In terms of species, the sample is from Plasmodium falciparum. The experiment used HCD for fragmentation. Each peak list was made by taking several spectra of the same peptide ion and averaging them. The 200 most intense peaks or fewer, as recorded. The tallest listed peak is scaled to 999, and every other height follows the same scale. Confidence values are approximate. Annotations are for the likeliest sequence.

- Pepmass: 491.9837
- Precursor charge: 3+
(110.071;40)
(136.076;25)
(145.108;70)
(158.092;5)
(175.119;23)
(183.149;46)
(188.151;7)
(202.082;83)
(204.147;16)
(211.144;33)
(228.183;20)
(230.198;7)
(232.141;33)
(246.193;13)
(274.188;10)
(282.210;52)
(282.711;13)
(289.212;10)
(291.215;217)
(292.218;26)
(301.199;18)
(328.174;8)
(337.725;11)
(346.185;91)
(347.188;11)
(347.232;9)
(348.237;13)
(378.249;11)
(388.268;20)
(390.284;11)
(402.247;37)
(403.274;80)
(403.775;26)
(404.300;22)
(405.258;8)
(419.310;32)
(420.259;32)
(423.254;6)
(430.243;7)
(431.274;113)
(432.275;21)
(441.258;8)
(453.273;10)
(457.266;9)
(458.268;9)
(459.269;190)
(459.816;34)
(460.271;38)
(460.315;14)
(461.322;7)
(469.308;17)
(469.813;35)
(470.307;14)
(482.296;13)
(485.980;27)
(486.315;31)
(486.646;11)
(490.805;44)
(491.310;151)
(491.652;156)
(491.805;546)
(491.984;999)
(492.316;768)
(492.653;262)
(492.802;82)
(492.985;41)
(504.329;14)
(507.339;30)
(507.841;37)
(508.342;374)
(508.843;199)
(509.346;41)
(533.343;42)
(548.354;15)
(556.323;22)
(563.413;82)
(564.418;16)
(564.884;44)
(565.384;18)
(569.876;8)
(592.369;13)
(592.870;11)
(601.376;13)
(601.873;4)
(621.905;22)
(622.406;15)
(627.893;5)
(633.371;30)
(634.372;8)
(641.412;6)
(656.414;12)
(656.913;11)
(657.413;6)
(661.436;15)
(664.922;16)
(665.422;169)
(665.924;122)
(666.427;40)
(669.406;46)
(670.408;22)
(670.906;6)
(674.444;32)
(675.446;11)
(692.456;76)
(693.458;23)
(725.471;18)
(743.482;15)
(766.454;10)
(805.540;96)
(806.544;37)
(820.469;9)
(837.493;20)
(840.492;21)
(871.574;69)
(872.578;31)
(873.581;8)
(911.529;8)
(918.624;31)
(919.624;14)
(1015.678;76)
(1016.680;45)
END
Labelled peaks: 291.215 y1 +K[iTRAQ4plex], 563.413 y2 +K[iTRAQ4plex], 282.210 y2²⁺, 692.456 y3 +E, 805.540 y4 +I, 403.274 y4²⁺, 918.624 y5 +I, 459.816 y5²⁺, 1015.678 y6 +P, 508.342 y6²⁺, 564.884 y7²⁺ +L, 621.905 y8²⁺ +N, 232.141 b1 +[iTRAQ4plex]-S, 346.185 b2 +N, 459.269 b3 +L, 556.323 b4 +P, 669.406 b5 +I, 911.529 b7 +IE, 592.369 b8²⁺ +K[iTRAQ4plex], 274.188 y1-NH3, 674.444 y3-H2O, 337.725 y3-H2O²⁺, 328.174 b2-H2O, 441.258 b3-H2O, 204.147 a1, 431.274 a3, 641.412 a5, 485.980 p-H2O³⁺, 491.984 p³⁺, 183.149 internal LP-CO, 211.144 internal LP, 402.247 internal EK[iTRAQ4plex], 453.273 internal PIIE, 725.471 internal PIIEK[iTRAQ4plex], 145.108 whole tag, 282.711 y2²⁺ 13C, 292.218 y1 13C, 347.188 b2 13C, 403.775 y4²⁺ 13C, 432.275 a3 13C, 460.271 b3 13C, 460.315 y5²⁺ 13C, 486.315 p-H2O³⁺ 13C, 486.646 p-H2O³⁺ 13C2, 492.316 p³⁺ 13C, 492.653 p³⁺ 13C2, 492.985 p³⁺ 13C3, 508.843 y6²⁺ 13C, 509.346 y6²⁺ 13C2, 564.418 y2 13C, 565.384 y7²⁺ 13C, 592.870 b8²⁺ 13C, 622.406 y8²⁺ 13C, 670.408 b5 13C, 675.446 y3-H2O 13C, 693.458 y3 13C, 806.544 y4 13C, 919.624 y5 13C, 1016.680 y6 13C
Best candidate: [iTRAQ4plex]-SNLPIIEK[iTRAQ4plex]K[iTRAQ4plex] [99%]
Calculated mass: 1472.9292 Da | Matched intensity: 67% | Order not shown by the fragments: none